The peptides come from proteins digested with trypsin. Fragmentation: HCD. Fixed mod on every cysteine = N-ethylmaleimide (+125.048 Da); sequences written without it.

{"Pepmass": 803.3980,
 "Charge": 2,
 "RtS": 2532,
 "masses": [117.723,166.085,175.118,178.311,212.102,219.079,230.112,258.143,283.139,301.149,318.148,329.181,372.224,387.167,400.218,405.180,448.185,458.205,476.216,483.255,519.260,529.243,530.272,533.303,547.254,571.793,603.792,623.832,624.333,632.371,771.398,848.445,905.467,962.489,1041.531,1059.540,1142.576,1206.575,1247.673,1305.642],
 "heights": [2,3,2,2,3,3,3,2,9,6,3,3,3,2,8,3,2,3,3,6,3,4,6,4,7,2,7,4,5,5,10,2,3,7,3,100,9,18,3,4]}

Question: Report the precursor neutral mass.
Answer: 1604.781 Da; that is (m/z − 1.00728) times 2.

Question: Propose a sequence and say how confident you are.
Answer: AASAVM(+15.99)PGGTDVSASLR, probability 99%

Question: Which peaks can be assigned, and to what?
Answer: 175.118 is y_1; 212.102 is b_3-H2O; 230.112 is b_3; 258.143 is int SAV; 283.139 is b_4-H2O; 301.149 is b_4; 318.148 is int AVM(+15.99); 329.181 is int ASAV; 372.224 is a_5; 400.218 is b_5; 405.180 is int SAVM(+15.99); 483.255 is b_6-CH4SO; 519.260 is a_6; 529.243 is b_6-H2O; 530.272 is y_11^2; 533.303 is y_5; 547.254 is b_6; 571.793 is y_12-CH4SO^2; 603.792 is y_12^2; 632.371 is y_6; 771.398 is prec-CH4SO^2; 848.445 is y_8; 905.467 is y_9; 962.489 is y_10; 1041.531 is y_11-H2O; 1059.540 is y_11; 1142.576 is y_12-CH4SO; 1206.575 is y_12; 1305.642 is y_13